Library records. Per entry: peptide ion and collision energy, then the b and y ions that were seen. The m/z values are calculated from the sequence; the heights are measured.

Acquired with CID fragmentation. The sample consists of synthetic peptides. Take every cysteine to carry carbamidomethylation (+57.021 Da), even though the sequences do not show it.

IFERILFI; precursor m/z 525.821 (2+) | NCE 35
[460.274,100] (b7^2+); [279.170,70] (y2); [469.279,57] (y7^2+); [772.472,49] (b6); [395.745,31] (y6^2+); [919.540,25] (b7); [390.202,6] (b3); [392.254,5] (y3); [659.388,5] (b5); [661.440,5] (y5);
[937.551,4] (y7); [505.338,3] (y4); [546.303,3] (b4); [790.482,3] (y6); [261.160,2] (b2); [330.197,2] (b5^2+)

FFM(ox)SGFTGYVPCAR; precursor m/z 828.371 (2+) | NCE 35
[503.239,100] (y4); [1153.502,60] (b10); [923.440,22] (y8); [602.308,20] (y5); [822.393,17] (y7); [1054.434,12] (b9); [733.301,10] (b6); [1214.562,10] (y11); [765.371,8] (y6); [1070.509,8] (y9);
[1127.530,6] (y10); [681.302,5] (y12^2+); [754.837,4] (y13^2+); [442.180,3] (b3); [586.233,3] (b5); [406.187,2] (y3); [891.371,2] (b8); [1250.555,2] (b11); [1361.598,2] (y12); [1481.623,2] (b13);
[529.212,1] (b4); [1410.586,1] (b12)

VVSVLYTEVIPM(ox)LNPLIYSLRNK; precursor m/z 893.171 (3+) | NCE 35
[1090.593,100] (y18^2+); [1009.061,71] (y17^2+); [844.482,69] (y14^2+); [1147.135,44] (y19^2+); [958.537,42] (y16^2+); [1240.185,40] (y21^2+); [1103.657,23] (y9); [990.551,10] (b9); [498.329,6] (b5); [1196.669,6] (y20^2+);
[661.392,4] (b6); [762.440,4] (b7); [780.436,4] (y6); [609.354,2] (y10^2+); [617.373,2] (y5); [665.896,2] (y11^2+); [739.413,2] (y12^2+); [1217.700,2] (y10)

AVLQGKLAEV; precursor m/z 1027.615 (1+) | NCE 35
[910.536,100] (b9); [710.456,76] (b7); [781.493,68] (b8); [616.366,20] (y6); [857.509,20] (y8); [597.372,19] (b6); [469.277,9] (b5); [559.345,7] (y5); [412.255,6] (b4); [744.425,5] (y7)

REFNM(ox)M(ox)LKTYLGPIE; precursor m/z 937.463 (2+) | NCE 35
[863.936,100] (b14^2+); [1459.707,40] (b11); [415.219,30] (y4); [954.417,30] (b7); [1082.512,30] (b8); [358.197,20] (y3); [528.303,20] (y5); [841.333,20] (b6); [920.509,20] (y8); [1346.623,20] (b10);
[1516.729,20] (b12); [691.366,10] (y6); [792.414,10] (y7); [1183.560,10] (b9)

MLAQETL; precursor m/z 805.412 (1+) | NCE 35
[674.372,100] (y6); [573.270,78] (b5); [444.228,23] (b4); [490.251,19] (y4); [561.288,15] (y5); [316.169,6] (b3); [245.132,4] (b2); [362.192,3] (y3); [233.150,1] (y2)

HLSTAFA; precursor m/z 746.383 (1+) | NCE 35
[657.336,100] (b6); [510.267,60] (b5); [251.150,25] (b2); [338.182,6] (b3); [496.240,6] (y5); [439.230,5] (b4); [609.324,3] (y6); [237.123,1] (y2); [308.160,1] (y3)

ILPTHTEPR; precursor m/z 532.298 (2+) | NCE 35
[419.214,100] (y7^2+); [837.421,21] (y7); [272.172,13] (y2); [792.425,10] (b7); [227.175,4] (b2); [320.164,4] (y5^2+); [475.756,4] (y8^2+); [401.214,2] (y3); [502.262,2] (y4); [639.321,2] (y5);
[740.369,1] (y6)

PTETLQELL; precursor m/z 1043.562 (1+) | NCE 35
[912.467,100] (b8); [799.383,48] (b7); [670.341,26] (b6); [542.282,11] (b5); [429.198,6] (b4); [502.287,3] (y4); [328.150,2] (b3); [615.371,2] (y5); [716.419,2] (y6); [845.461,1] (y7)

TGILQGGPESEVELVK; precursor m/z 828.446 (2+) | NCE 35
[1143.589,100] (y11); [1029.546,31] (y9); [1086.568,31] (y10); [692.870,27] (y13^2+); [1271.648,27] (y12); [513.303,12] (b5); [1509.780,11] (b15); [627.346,10] (b7); [1297.627,9] (b13); [272.160,7] (b3);
[385.245,7] (b4); [636.328,7] (y12^2+); [803.451,7] (y7); [488.308,6] (y4); [1410.711,6] (b14); [749.412,5] (y14^2+); [1168.584,5] (b12); [1384.732,5] (y13); [587.376,4] (y5); [359.265,3] (y3);
[570.325,3] (b6); [716.419,3] (y6); [853.441,3] (b9); [940.473,2] (b10); [1069.516,2] (b11)

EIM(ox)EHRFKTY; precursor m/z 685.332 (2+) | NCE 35
[544.271,100] (b8^2+); [594.795,62] (b9^2+); [564.269,50] (y8^2+); [620.811,50] (y9^2+); [851.452,33] (y6); [714.393,29] (y5); [656.271,25] (b5); [283.129,12] (y2); [558.292,12] (y4); [812.372,12] (b6);
[980.495,12] (y7); [1087.535,12] (b8); [411.224,8] (y3); [426.230,8] (y6^2+); [959.440,8] (b7); [480.224,4] (b7^2+)